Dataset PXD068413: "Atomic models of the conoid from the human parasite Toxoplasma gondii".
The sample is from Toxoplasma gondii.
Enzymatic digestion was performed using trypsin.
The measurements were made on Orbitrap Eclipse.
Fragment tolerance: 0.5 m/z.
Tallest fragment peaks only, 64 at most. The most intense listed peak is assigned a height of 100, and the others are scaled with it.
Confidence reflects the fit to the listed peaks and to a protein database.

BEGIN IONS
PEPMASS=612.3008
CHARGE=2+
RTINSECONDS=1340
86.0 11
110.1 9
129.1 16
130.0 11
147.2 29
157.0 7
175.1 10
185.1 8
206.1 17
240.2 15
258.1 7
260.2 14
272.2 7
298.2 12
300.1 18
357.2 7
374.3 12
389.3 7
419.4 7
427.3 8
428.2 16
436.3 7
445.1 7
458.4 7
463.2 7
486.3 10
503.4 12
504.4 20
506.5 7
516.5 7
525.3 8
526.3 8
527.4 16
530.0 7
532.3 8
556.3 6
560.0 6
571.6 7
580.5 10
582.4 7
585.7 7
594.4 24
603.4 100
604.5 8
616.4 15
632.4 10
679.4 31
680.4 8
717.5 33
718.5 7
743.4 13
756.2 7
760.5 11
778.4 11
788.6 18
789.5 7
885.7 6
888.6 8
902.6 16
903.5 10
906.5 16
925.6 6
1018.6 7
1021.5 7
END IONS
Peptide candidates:
#1 SSM(+15.99)NATIENLK	very strong
Modifications: oxidation on M3 | Elemental formula: C49H86N14O20S | Calculated monoisotopic mass: 1222.5864 Da | Share of listed intensity explained: 44% | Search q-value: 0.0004 | Protein match: Uncharacterized protein (TGME49_261475, S8F4G4) | Organism: Toxoplasma gondii | Neutral mass: 1222.587 Da
Assignments: y2 260.2; y3 374.3; y4 503.4; y5 616.4; y6 717.5; y7 788.6; y8 902.6; y9++ 525.3; b2 175.1; b4 436.3; y1-H2O 129.1; y3-NH3 357.2; y4-NH3 486.3; b2-H2O 157.0; y1 or a2 147.2; parent-H2O++ 603.4; immonium L/I 86.0; y6 isotope 718.5; y7 isotope 789.5; y8 isotope 903.5